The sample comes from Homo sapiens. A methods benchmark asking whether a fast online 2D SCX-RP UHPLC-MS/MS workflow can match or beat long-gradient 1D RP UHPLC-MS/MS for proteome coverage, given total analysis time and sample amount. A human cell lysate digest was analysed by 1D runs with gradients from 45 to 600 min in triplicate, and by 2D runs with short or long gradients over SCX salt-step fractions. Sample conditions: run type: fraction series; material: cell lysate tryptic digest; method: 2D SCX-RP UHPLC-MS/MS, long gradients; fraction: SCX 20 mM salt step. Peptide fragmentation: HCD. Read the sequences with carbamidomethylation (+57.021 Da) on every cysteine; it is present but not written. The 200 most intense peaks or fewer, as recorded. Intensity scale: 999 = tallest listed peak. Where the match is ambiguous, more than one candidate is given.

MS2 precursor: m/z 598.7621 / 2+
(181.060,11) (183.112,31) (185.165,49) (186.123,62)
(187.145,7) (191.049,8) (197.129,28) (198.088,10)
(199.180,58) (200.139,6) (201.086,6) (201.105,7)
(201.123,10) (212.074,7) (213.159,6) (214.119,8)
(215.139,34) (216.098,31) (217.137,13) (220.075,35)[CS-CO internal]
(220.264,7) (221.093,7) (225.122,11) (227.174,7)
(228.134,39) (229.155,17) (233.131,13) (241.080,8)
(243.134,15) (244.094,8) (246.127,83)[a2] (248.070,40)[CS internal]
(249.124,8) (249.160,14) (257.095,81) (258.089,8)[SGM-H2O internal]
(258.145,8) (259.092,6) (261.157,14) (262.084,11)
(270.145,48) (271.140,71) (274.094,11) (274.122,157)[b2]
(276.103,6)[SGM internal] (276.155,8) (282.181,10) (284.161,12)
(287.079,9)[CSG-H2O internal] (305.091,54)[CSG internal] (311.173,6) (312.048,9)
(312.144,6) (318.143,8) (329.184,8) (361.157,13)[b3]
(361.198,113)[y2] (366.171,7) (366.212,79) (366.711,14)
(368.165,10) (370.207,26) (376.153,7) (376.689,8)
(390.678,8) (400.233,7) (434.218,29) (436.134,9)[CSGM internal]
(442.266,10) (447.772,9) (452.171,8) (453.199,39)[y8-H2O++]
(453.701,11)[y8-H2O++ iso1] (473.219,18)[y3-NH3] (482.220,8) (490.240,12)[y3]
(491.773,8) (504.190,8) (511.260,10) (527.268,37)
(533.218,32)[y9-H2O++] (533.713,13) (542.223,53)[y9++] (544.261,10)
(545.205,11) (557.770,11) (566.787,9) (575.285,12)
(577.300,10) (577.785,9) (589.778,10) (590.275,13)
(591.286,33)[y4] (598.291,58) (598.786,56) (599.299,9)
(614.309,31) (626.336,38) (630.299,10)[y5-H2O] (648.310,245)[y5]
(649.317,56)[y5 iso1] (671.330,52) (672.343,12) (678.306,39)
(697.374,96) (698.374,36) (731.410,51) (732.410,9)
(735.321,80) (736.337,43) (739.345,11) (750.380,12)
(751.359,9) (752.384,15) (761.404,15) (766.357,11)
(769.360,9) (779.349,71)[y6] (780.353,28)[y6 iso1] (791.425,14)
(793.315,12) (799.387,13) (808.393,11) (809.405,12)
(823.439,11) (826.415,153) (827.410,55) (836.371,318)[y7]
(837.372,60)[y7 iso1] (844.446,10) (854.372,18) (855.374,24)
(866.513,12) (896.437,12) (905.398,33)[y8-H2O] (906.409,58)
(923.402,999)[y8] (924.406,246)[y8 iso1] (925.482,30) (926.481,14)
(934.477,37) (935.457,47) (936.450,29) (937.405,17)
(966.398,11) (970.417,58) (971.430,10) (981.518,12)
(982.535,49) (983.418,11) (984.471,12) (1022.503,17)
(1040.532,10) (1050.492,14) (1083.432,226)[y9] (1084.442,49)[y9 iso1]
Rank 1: ICSGMGTQ[Deamidated]WR
Estimated confidence: 0.99
Mods: deamidation on Q8
Molecular formula: C49H77N15O16S2
Calculated mass: 1195.5114 Da
Precursor error: -1.5 ppm
Bonds covered: 8 of 9
Observed mass: 1195.510 Da